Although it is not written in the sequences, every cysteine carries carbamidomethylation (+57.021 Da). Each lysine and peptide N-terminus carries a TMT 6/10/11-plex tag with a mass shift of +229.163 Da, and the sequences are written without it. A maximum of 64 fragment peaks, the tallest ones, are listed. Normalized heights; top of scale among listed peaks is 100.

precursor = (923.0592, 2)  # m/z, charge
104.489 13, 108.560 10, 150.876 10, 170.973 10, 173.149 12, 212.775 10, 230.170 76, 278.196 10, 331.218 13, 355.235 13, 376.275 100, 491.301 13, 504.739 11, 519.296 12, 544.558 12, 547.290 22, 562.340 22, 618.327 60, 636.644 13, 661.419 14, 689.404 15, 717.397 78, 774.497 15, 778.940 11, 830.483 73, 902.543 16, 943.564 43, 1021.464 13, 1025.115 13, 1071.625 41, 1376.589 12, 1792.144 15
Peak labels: 230.170 intact tag | 331.218 b1 | 355.235 internal-LLQ | 376.275 y1 | 491.301 y2 | 519.296 a3 | 547.290 b3 | 562.340 y3 | 618.327 b4 | 689.404 a5 | 717.397 b5 | 774.497 y5 | 830.483 b6 | 902.543 y6 | 943.564 b7 | 1071.625 b8
Top candidate: TSEAVLLQLVADK (99%)
PTMs: only the fixed ones
Chemical formula: C77[13C]8H147N17[15N]2O25
Calculated monoisotopic mass: 1844.1025 Da
Mass error: +0.8 ppm
Share of listed intensity explained: 77%
Protein: Isochorismatase domain-containing protein 1 (ISOC1, Q96CN7)
Residues: 261-273
Protein's organism: Homo sapiens
Cleavage: one end was not made by the enzyme
Residues whose order the peaks leave open: S2-E3, L9-V10

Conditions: The biological material was derived from Homo sapiens. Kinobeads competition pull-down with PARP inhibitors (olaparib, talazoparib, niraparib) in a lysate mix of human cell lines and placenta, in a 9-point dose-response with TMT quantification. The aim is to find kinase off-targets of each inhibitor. Lysate mix (HEK293, K-562, placenta, HepG2) incubated with kinobeads and inhibitor dose series (30 uM start, 5-fold dilution); TMT labelled, no offline fractionation, Orbitrap LC-MS/MS. The sample: material: lysate mix of HEK293, K-562, HepG2 cells and placenta; method: kinobeads pull-down, TMT labelled. Enzyme: trypsin.